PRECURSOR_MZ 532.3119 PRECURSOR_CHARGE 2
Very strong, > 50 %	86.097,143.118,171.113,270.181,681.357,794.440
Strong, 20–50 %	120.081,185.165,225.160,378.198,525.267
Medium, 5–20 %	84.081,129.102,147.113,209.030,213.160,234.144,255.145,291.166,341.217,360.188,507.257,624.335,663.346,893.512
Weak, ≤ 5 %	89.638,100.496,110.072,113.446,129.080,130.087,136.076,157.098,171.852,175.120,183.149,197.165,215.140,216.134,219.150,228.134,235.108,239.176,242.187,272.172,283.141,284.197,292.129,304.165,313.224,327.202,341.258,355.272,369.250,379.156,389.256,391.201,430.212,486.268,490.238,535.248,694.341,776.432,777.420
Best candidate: GLVLGVFSGSK
Certainty: 99%
Mods: none
Error: +1.8 ppm
Bond coverage: 9 of 10
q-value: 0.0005
Order taken from the database: G1-L2
Peak identities: [(147.113, "y1 +K"), (234.144, "y2 +S"), (291.166, "y3 +G"), (378.198, "y4 +S"), (525.267, "y5 +F"), (624.335, "y6 +V"), (681.357, "y7 +G"), (794.440, "y8 +L"), (893.512, "y9 +V"), (171.113, "b2 +GL"), (270.181, "b3 +V"), (129.102, "y1-H2O"), (130.087, "y1-NH3"), (216.134, "y2-H2O"), (360.188, "y4-H2O"), (507.257, "y5-H2O"), (663.346, "y7-H2O"), (776.432, "y8-H2O"), (777.420, "y8-NH3"), (143.118, "a2"), (242.187, "a3"), (157.098, "int. GV"), (185.165, "int. LV-CO"), (213.160, "int. LV"), (235.108, "int. FS"), (292.129, "int. FSG"), (304.165, "int. GVF"), (369.250, "int. VLGV"), (391.201, "int. GVFS"), (84.081, "imm(K-NH3)"), (86.097, "imm(L/I)"), (120.081, "imm(F)")]

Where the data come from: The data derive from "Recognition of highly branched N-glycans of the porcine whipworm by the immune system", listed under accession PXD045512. Organism: Trichuris suis. The peptides come from proteins digested with trypsin. MS instrument: Q Exactive.